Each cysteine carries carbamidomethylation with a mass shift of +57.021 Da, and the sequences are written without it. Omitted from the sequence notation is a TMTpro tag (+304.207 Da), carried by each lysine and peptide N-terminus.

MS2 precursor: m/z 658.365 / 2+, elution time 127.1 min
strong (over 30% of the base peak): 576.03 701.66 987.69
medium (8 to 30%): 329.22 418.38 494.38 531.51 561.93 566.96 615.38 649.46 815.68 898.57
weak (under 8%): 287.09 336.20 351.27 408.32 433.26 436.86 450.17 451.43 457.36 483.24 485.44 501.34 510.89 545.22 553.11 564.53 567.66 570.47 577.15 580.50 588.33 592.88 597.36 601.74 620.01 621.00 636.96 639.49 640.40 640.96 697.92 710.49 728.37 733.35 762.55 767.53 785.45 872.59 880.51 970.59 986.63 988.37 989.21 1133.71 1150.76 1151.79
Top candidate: IIGINGDYF
ID confidence: almost certain
Explained intensity: 48%; Cleavages seen: 7 of 8; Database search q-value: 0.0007; Protein: T-complex protein 1 subunit alpha (Tcp1, P11983); Position in protein: 160-168; Residues the ladder does not order: G3-I4
Peak assignments: y2 = 329.22, b1 = 418.38, y4 = 501.34, b2 = 531.51, b3-H2O = 570.47, y5-H2O = 597.36, y5 = 615.38, precursor-H2O++ = 649.46, b4 = 701.66, y7 = 785.45, b5 = 815.68, b6 = 872.59, y8-H2O = 880.51, y8 = 898.57, b7-NH3 = 970.59, b7 = 987.69, b8 = 1150.76, b8 M+1 = 1151.79

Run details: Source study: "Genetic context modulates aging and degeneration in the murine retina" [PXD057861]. Derived from Mus musculus. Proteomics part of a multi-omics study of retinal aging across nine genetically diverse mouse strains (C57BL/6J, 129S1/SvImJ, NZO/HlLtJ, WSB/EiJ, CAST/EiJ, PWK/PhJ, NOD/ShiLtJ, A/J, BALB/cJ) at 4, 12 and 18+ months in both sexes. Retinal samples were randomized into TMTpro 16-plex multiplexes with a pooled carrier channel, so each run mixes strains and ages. The sample: material: retina; mixed conditions: nine mouse strains at 4, 12 and 18 months, both sexes, plus pooled carrier channel. The proteins underwent trypsin digestion. These are CID spectra acquired on Orbitrap Eclipse. The fragment scans are low resolution (about ±0.5 m/z).